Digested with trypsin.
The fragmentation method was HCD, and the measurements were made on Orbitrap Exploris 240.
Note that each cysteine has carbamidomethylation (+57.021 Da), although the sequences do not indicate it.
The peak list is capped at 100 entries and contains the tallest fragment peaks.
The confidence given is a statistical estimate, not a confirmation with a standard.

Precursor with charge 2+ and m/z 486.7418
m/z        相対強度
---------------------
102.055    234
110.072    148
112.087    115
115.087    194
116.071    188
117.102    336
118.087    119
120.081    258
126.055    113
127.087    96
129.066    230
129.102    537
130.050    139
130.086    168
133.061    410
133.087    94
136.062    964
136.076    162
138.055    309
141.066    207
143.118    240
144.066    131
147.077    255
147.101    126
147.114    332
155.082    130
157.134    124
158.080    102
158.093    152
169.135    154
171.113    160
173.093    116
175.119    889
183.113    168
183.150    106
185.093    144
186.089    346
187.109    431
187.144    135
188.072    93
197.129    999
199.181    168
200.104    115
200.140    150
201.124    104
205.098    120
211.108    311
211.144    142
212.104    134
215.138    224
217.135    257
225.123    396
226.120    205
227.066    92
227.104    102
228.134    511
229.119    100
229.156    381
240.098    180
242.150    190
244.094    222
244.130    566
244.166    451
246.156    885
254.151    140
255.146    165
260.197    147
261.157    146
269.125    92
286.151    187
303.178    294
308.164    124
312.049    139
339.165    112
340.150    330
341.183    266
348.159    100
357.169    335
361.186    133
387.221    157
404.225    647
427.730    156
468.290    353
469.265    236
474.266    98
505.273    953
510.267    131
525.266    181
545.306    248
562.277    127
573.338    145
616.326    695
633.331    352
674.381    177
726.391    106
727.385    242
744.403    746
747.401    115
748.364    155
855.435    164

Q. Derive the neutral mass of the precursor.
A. The neutral mass is 971.469 Da, from (m/z − 1.00728) × 2.

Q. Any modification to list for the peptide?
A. Yes. Mods: cyclisation to pyroglutamate on the N-terminus.

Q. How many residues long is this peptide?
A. It contains 8 residues.

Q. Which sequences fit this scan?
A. (pyro)-QLDQTTQR
Confidence: 99%

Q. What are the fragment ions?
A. 175.12: y1+ | 303.18: y2+ | 404.23: y3+ | 505.27: y4+ | 633.33: y5+ | 748.36: y6+ | 225.12: b2+ | 340.15: b3+ | 158.09: y1-NH3+ | 286.15: y2-NH3+ | 308.16: y5-H2O++ | 197.13: a2+ | 112.09: Imm-R-NH3
Probably mixed in: VQQAALDAR, charge 2, m/z 486.27; its peaks: 228.13: b2+ | 246.16: y2+ | 361.19: y3+ | 474.27: y4+ | 545.31: y5+ | 744.40: y7+